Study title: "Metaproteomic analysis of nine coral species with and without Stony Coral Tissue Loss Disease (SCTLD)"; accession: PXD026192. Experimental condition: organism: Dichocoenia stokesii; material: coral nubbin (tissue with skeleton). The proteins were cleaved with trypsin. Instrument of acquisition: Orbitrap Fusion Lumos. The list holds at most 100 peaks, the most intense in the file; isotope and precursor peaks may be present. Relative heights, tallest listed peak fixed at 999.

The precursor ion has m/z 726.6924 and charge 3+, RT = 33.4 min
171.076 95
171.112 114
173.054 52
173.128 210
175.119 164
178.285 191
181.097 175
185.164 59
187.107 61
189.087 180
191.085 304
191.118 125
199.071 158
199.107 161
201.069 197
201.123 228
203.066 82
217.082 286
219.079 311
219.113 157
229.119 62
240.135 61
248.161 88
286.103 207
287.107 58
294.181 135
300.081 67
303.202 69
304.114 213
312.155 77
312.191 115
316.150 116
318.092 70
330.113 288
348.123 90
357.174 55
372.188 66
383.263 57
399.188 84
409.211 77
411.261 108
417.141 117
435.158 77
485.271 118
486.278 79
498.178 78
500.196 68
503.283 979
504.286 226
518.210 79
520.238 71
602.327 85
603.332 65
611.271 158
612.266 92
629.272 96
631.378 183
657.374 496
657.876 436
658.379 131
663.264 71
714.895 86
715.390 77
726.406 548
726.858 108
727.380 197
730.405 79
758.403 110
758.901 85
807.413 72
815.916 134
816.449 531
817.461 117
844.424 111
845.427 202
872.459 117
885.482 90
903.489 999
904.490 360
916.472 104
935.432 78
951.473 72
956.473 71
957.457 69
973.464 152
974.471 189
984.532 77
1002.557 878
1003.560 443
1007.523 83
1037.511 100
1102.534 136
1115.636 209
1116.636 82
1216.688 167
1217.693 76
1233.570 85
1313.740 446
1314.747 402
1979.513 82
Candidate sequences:
1. MSESLDSDPTIVSGQKPGTTK [very strong, 99%]
Precursor mass error: +1.5 ppm; Bond coverage: 14 of 20; Observed mass: 2177.055 Da
Peak identities: 248.161 -> y2; 503.283 -> y5; 631.378 -> y6; 816.449 -> y8; 903.489 -> y9; 1002.557 -> y10; 1115.636 -> y11; 1216.688 -> y12; 1313.740 -> y13; 657.374 -> y13++; 758.403 -> y15++; 815.916 -> y16++; 872.459 -> y17++; 219.079 -> b2; 348.123 -> b3; 435.158 -> b4; 663.264 -> b6; 485.271 -> y5-H2O; 885.482 -> y9-H2O; 201.069 -> b2-H2O; 330.113 -> b3-H2O; 417.141 -> b4-H2O; 191.085 -> a2; 171.112 -> PT-CO internal; 173.128 -> SL-CO internal; 181.097 -> PT-H2O internal; 187.107 -> VS internal; 189.087 -> SE-CO internal; 199.071 -> SE-H2O internal; 199.107 -> PT internal; 201.123 -> SL internal; 203.066 -> DS internal; 217.082 -> SE internal; 229.119 -> LD internal; 286.103 -> SES-H2O internal; 294.181 -> PTI-H2O internal; 300.081 -> DSD-H2O internal; 304.114 -> SES internal; 312.191 -> PTI internal; 316.150 -> SLD internal; 318.092 -> DSD internal; 357.174 -> PGTT internal; 372.188 -> VSGQ internal; 411.261 -> PTIV internal; 287.107 -> SES-H2O internal iso1; 486.278 -> y5-H2O iso1; 504.286 -> y5 iso1; 657.876 -> y13++ iso1; 658.379 -> y13++ iso2; 758.901 -> y15++ iso1; 904.490 -> y9 iso1; 1003.560 -> y10 iso1; 1116.636 -> y11 iso1; 1217.693 -> y12 iso1; 1314.747 -> y13 iso1